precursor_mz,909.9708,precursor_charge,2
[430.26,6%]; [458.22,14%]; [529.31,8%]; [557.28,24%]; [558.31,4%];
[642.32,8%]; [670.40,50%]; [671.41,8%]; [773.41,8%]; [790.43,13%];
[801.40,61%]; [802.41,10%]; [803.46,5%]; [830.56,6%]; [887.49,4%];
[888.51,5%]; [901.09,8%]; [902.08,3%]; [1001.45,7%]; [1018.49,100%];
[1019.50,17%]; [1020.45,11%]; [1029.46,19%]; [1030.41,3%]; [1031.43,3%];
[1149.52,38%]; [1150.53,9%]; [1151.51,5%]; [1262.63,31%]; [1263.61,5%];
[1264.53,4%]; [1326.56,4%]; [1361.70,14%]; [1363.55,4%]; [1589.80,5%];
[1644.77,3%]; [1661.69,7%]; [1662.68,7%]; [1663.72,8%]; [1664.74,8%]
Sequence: (tmt)-C(nem)VLMPMPSLGFNR - 99%
Theoretical neutral mass: 1817.9193 Da; Precursor error: +4.2 ppm; Explained intensity: 82%; Cleavages seen: 7 of 12
Ions assigned:
790.43: y7
1018.49: y9
1149.52: y10
1262.63: y11
1361.70: y12
458.22: b1
557.28: b2
670.40: b3
801.40: b4
1029.46: b6
1326.56: b9
1644.77: b12
430.26: a1
529.31: a2
642.32: a3
901.09: precursor-H2O 2+
558.31: b2 iso1
671.41: b3 iso1
802.41: b4 iso1
1019.50: y9 iso1
1030.41: b6 iso1
1150.53: y10 iso1
1263.61: y11 iso1

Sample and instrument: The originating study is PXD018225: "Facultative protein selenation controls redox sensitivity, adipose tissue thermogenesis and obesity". The sample comes from Mus musculus. The proteins were cleaved with trypsin. MS instrument: LTQ Orbitrap Velos | fragmentation: CID. The fragment scans are low resolution (about ±0.5 m/z).